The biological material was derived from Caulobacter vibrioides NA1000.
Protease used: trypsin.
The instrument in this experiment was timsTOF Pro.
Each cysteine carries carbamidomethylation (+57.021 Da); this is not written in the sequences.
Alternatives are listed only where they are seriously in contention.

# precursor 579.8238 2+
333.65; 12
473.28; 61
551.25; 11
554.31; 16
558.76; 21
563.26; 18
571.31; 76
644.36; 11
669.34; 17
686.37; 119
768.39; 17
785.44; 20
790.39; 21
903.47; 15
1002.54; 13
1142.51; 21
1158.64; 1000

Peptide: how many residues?
10 residues in total.

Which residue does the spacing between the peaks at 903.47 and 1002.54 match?
The gap equals 99.07 and corresponds to valine (V), which has a residue mass of 99.07.

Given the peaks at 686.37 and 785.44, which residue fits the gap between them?
Gap: 99.07 | Match: valine (V) | Residue mass: 99.07

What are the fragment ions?
473.28 (y4) | 554.31 (b5-NH3) | 571.31 (parent-NH3++) | 669.34 (b6-NH3) | 686.37 (b6) | 785.44 (b7) | 790.39 (y7) | 903.47 (y8) | 1002.54 (y9) | 1158.64 (parent)

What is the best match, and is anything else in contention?
RVLAMDVQAR 99%

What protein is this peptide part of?
DUF2490 domain-containing protein (CCNA_01347, A0A0H3C723), residues 60 to 69.

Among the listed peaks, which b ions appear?
b6 and b7.